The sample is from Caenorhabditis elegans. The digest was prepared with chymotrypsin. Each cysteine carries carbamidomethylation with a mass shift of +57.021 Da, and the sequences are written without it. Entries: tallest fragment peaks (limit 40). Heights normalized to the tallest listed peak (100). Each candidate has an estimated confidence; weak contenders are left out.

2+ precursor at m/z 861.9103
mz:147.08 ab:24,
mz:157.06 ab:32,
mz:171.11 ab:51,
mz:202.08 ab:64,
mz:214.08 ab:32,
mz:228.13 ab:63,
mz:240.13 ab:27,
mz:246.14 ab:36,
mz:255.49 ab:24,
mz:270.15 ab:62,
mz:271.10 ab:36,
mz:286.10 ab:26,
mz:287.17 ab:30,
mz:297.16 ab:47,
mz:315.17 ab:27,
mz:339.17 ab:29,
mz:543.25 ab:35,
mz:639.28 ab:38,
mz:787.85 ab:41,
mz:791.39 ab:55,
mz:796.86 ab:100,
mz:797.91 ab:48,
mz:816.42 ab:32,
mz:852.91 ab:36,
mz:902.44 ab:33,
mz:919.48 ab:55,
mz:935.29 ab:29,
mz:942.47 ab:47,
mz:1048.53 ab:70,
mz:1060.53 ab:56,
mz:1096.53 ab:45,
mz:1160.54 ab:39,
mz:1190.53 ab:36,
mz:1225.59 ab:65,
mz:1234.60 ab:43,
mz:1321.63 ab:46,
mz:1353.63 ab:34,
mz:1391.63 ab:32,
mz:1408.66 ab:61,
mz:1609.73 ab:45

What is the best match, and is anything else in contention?
IGGSSSGEEKKNESSNL
Assignment confidence: 99%
Next best: n/a

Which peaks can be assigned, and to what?
b(2) at 171.11 | int SN at 202.08 | b(3) at 228.13 | y(2) at 246.14 | a(4) at 287.17 | b(4)-H2O at 297.16 | b(4) at 315.17 | b(16)-NH3(2+) at 787.85 | y(7) at 791.39 | y(16)-NH3(2+) at 796.86 | precursor-H2O(2+) at 852.91 | y(8) at 919.48 | y(9) at 1048.53 | b(11) at 1060.53 | y(10)-NH3 at 1160.54 | y(11) at 1234.60 | y(12) at 1321.63 | y(13)-NH3 at 1391.63 | y(13) at 1408.66 | y(16) at 1609.73

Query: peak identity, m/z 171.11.
m/z 171.11 corresponds to b(2), i.e. the first 2 residues (IG), charge 1+.

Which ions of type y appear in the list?
y2, y7, y8, y9, y11, y12, y13 and y16.

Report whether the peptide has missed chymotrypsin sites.
Zero missed sites.

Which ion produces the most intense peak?
m/z 796.86 corresponds to y(16)-NH3(2+), i.e. the last 16 residues (GGSSSGEEKKNESSNL), charge 2+ after loss of ammonia.